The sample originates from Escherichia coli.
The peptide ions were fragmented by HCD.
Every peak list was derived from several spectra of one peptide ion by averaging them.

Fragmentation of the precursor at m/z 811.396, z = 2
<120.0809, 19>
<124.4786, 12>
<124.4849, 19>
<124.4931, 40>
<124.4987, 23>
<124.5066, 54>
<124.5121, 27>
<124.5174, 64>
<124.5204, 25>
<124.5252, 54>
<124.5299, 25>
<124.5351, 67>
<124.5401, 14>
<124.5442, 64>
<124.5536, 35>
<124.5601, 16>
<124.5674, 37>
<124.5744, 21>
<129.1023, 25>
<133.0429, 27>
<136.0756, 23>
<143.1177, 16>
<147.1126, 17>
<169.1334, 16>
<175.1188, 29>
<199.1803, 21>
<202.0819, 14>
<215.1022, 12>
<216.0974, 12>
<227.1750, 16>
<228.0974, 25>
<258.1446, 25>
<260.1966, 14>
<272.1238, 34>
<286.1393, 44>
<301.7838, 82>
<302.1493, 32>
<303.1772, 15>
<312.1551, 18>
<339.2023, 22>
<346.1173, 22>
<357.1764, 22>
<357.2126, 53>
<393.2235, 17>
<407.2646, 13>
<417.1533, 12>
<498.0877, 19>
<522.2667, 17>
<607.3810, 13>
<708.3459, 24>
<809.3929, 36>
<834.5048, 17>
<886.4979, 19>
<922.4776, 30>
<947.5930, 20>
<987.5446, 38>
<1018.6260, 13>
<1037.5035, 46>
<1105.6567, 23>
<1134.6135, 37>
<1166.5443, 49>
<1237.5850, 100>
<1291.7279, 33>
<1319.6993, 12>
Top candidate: VN(deam)GIAEDLTWEAFR 99%
Source protein: Phosphomethylpyrimidine synthase (thiC, P30136) | Protein positions: 303-316 | Residues the ladder does not order: V1-N2, A12-F13
Assigned peaks: imm. F (120.0809), y1 (175.1188), b2 (215.1022), b3 (272.1238), internal-N(deam)GI (286.1393), internal-N(deam)GIA (357.1764), y3 (393.2235), y4 (522.2667), y5 (708.3459), y6 (809.3929), y7 (922.4776), y8 (1037.5035), y9 (1166.5443), y10 (1237.5850)